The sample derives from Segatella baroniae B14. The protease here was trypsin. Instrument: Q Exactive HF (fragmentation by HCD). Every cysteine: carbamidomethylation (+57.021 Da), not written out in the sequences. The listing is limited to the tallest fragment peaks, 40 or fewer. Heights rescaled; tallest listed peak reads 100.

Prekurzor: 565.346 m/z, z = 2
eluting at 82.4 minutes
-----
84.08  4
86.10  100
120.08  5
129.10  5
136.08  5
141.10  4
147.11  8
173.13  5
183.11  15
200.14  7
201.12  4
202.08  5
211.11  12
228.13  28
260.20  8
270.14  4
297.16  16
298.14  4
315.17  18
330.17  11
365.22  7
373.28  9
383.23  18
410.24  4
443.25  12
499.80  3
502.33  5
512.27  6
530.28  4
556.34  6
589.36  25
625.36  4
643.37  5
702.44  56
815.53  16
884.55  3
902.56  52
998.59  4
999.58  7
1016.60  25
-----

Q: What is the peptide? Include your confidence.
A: INSILSELLK
Probability: 0.99
Lower-ranked matches: none in contention

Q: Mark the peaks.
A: 84.08 -> imm. K-NH3; 86.10 -> imm. L/I; 129.10 -> y(1)-H2O; 147.11 -> y(1); 173.13 -> internal SI-CO; 183.11 -> internal SI-H2O; 200.14 -> a(2); 201.12 -> internal SI; 202.08 -> internal NS; 211.11 -> b(2)-NH3; 228.13 -> b(2); 260.20 -> y(2); 297.16 -> b(3)-H2O; 298.14 -> b(3)-NH3; 315.17 -> b(3); 330.17 -> internal LSE; 373.28 -> y(3); 410.24 -> b(4)-H2O; 443.25 -> internal ILSE; 499.80 -> y(9)-H2O 2+; 502.33 -> y(4); 556.34 -> parent-H2O 2+; 589.36 -> y(5); 702.44 -> y(6); 815.53 -> y(7); 884.55 -> y(8)-H2O; 902.56 -> y(8); 998.59 -> y(9)-H2O; 999.58 -> y(9)-NH3; 1016.60 -> y(9)